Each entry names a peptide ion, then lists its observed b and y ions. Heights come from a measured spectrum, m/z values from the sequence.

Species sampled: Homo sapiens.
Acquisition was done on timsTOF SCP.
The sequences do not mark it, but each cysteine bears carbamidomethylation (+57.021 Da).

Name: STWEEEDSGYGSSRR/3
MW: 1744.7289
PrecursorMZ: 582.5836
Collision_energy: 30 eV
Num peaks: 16
331.220 21 y2
391.699 27 y7++
418.252 21 y3
435.215 77 y8++
492.728 65 y9++
504.209 8 b4
557.250 50 y10++
562.306 12 y5
621.771 55 y11++
686.292 100 y12++
725.369 4 y6
762.294 12 b6
779.332 74 y13++
782.390 22 y7
829.856 29 y14++
869.422 9 y8

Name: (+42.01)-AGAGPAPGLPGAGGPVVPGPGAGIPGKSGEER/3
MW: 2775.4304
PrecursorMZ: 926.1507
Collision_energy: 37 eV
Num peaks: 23
242.114 25 b3
299.135 38 b4
396.188 59 b5
430.217 15 y8++
467.225 25 b6
515.270 17 y10++
564.278 8 b7
621.299 19 b8
656.336 18 y14++
704.863 100 y15++
705.353 26 y6
734.383 17 b9
754.397 13 y16++
852.457 25 y18++
859.427 8 y8
888.457 26 b11
909.479 17 y20++
973.508 17 y22++
1022.035 8 y23++
1155.614 25 y26++
1157.591 14 y12
1268.169 7 y29++
1408.718 8 y15

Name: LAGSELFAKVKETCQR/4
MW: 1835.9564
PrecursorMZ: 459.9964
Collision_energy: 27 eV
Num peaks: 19
242.150 45 b3
411.200 100 y6++
463.208 29 y3
524.782 37 y8++
560.301 68 y9++
564.256 35 y4
571.309 27 b6
633.835 43 y10++
637.361 25 b12++
690.377 41 y11++
693.298 32 y5
718.377 22 b7
754.898 20 y12++
789.414 25 b8
798.414 32 y13++
821.393 39 y6
826.925 40 y14++
920.462 27 y7
1048.557 29 y8

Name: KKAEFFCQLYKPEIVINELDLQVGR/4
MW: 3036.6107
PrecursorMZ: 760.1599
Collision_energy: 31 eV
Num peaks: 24
232.140 69 y2
331.209 65 y3
400.735 75 y7++
456.226 66 b7++
459.267 39 y4
465.256 36 y8++
522.278 75 y9++
572.352 43 y5
576.797 76 b9++
578.820 55 y10++
604.345 18 b5
628.354 63 y11++
687.378 65 y6
751.414 31 b6
800.462 46 y7
835.424 45 b13++
891.966 37 b14++
929.505 41 y8
941.500 82 b15++
943.523 58 y16++
1000.065 100 y17++
1043.548 34 y9
1119.585 30 b18++
1233.641 28 b20++

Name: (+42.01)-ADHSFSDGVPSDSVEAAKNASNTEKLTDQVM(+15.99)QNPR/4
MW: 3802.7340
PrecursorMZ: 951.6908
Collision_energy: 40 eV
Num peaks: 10
386.215 78 y3
453.173 73 b4
600.241 38 b5
687.273 70 b6
760.377 73 y6
802.300 73 b7
859.322 56 b8
888.436 100 y7
958.390 61 b9
981.471 34 y17++

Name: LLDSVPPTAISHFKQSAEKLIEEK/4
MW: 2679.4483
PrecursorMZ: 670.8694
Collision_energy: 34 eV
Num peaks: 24
227.175 24 b2
276.155 30 y2
342.202 69 b3
405.198 75 y3
429.234 84 b4
480.274 38 y8++
518.282 46 y4
528.303 28 b5
625.356 33 b6
631.366 38 y5
651.867 100 y11++
722.408 59 b7
753.919 71 b14++
759.461 10 y6
817.949 38 b15++
837.446 52 y14++
888.504 53 y7
893.989 82 y15++
894.493 49 b9
980.031 25 y17++
1028.557 28 y18++
1046.573 42 y9
1077.084 52 y19++
1174.631 25 y10

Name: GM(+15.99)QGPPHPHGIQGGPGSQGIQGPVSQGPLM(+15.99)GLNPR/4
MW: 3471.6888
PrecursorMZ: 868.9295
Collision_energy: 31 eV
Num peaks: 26
205.064 56 b2
272.172 54 y2
333.123 31 b3
352.181 49 y6++
386.215 41 y3
457.250 91 y8++
485.761 55 y9++
499.299 31 y4
549.790 80 y10++
556.320 94 y5
593.306 43 y11++
684.317 54 b14++
691.366 52 y13++
703.356 43 y6
719.877 100 y14++
721.309 32 b7
761.354 41 b16++
783.906 91 y15++
868.900 53 b18++
913.492 20 y8
953.953 27 b20++
970.514 54 y9
1017.982 50 b21++
1046.493 58 b22++
1098.572 41 y10
1185.604 29 y11

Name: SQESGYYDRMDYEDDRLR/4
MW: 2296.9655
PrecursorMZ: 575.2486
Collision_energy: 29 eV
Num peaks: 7
280.169 100 y4++
345.140 63 b3
483.736 85 y7++
652.257 49 b6
674.358 11 y5
815.321 60 b7
905.397 65 y13++

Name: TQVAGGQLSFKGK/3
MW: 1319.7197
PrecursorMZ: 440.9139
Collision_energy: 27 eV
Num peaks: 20
204.134 17 y2
230.114 100 b2
283.668 33 y5++
329.182 26 b3
332.229 67 y3
400.219 35 b4
432.751 28 y8++
457.241 22 b5
461.261 32 y9++
479.298 22 y4
496.780 24 y10++
514.262 25 b6
546.314 23 y11++
566.330 81 y5
642.321 19 b7
679.414 21 y6
807.472 13 y7
864.494 4 y8
921.515 32 y9
992.552 27 y10

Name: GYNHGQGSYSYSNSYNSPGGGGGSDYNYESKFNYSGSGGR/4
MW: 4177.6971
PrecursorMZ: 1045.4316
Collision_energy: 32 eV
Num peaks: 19
472.715 100 y9++
526.215 52 b10++
708.284 46 b13++
714.295 42 b7
726.331 44 y13++
751.800 30 b14++
797.354 42 y8
801.327 40 b8
833.332 17 b15++
864.884 16 y15++
890.353 39 b16++
933.869 61 b17++
944.422 45 y9
982.396 40 b18++
1022.935 52 y19++
1051.423 15 b10
1051.446 56 y20++
1168.465 46 b24++
1257.531 42 y25++

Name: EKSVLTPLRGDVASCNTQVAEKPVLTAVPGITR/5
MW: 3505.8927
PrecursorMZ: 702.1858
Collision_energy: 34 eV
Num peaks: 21
258.145 25 b2
272.166 4 y5++
321.700 21 y6++
345.177 45 b3
444.245 23 b4
446.272 15 y4
541.322 16 b10++
543.325 100 y5
557.329 16 b5
642.393 19 y6
683.888 33 b13++
690.914 22 y13++
713.430 16 y7
775.967 20 y15++
814.478 12 y8
864.441 3 b16++
890.520 12 y17++
914.965 20 b17++
927.562 8 y9
1123.683 4 y11
1128.568 15 b21++

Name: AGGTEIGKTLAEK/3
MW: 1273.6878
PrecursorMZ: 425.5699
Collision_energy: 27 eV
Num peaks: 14
276.155 94 y2
345.213 86 y6++
347.193 100 y3
430.266 100 y8++
460.277 95 y4
494.787 86 y9++
545.311 51 y10++
561.324 11 y5
602.333 44 y12++
689.419 99 y6
746.441 100 y7
859.525 42 y8
928.510 28 b10
988.567 13 y9

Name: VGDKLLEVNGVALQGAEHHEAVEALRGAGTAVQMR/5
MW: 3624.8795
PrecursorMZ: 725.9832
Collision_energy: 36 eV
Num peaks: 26
306.159 21 y2
353.189 84 y6++
378.219 49 b7++
400.219 42 b4
434.218 32 y3
484.774 79 b9++
513.285 100 b10++
513.303 81 b5
598.338 49 b12++
604.324 18 y5
615.840 49 y12++
626.387 63 b6
654.880 67 b13++
680.362 42 y13++
729.896 7 y14++
755.430 33 b7
762.393 7 y7
765.414 37 y15++
829.936 48 y16++
833.430 51 y8
854.498 34 b8
890.451 61 y9
898.465 8 y17++
1025.563 44 b10
1031.516 29 y19++
1159.575 53 y22++